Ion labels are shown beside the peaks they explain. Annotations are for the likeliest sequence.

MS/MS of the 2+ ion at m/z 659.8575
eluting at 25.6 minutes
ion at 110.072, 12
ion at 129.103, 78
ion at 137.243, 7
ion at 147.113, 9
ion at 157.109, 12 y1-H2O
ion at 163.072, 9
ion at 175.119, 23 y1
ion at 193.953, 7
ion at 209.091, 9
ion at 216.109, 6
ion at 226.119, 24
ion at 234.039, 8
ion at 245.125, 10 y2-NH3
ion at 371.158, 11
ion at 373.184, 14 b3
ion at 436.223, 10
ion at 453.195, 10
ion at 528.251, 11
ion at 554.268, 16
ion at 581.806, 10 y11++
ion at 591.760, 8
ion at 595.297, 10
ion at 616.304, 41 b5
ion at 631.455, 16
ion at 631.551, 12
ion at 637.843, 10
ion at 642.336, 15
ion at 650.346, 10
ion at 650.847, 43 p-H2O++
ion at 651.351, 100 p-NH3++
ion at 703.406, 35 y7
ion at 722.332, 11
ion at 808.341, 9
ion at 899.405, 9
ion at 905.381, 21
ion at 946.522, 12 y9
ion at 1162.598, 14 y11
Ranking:
#1 RSEKDTAAVVSR (strong)
PTMs: none
Calculated monoisotopic mass: 1317.7001 Da
Backbone bonds with an ion: 4 of 11
Protein: Rab11 family-interacting protein 1 (RAB11FIP1, Q6WKZ4)
Protein positions: 486-497
Order taken from the database: S2-E3, K4-D5, T6-S11

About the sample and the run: Species in the dataset: Homo sapiens and Mus musculus. Digest: trypsin. Analysis was carried out on Q Exactive.